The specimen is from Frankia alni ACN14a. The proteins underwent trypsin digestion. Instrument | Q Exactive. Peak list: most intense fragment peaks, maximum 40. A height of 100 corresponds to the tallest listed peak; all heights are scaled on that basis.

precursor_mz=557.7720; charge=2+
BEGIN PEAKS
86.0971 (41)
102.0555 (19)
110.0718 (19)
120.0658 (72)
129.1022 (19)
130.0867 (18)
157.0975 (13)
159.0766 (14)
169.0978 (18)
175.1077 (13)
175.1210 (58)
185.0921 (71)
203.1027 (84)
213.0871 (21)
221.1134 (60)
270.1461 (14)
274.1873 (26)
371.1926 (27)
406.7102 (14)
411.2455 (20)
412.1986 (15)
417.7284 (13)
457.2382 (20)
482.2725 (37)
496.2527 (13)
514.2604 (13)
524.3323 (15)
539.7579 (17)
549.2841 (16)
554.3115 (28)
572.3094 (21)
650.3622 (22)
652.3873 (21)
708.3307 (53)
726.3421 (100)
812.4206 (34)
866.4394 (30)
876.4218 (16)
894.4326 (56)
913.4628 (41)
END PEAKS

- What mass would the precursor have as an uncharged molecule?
  A neutral mass of 1113.529 Da follows from (m/z − 1.00728) × 2.

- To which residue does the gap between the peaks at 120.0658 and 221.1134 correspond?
  A residue mass of 101.0477, that of threonine (T), matches the observed gap of 101.0476.

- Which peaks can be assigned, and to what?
  L/I immonium at 86.0971; a1 at 102.0555; y1 at 120.0658; internal PA at 169.0978; internal PD-CO at 185.0921; y2-H2O at 203.1027; internal PD at 213.0871; y2 at 221.1134; internal PAT at 270.1461; y4-H2O at 371.1926; b7^2 at 412.1986; internal DLRP at 482.2725; b4-H2O at 496.2527; b4 at 514.2604; b6-H2O at 708.3307; b6 at 726.3421; a8 at 866.4394; b8-H2O at 876.4218; b8 at 894.4326

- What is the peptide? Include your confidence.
  EDLRPDPATT
Posterior probability: 99%

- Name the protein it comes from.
  Aminoglycoside 6'-N-acetyltransferase (FRAAL2461, Q0RMY6), residues 169 to 178.

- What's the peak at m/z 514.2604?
  The ion at m/z 514.2604 is b4, corresponding to the first 4 residues (EDLR), charge 1+.

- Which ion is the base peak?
  At m/z 726.3421 the ion is b6, which denotes the first 6 residues (EDLRPD), charge 1+.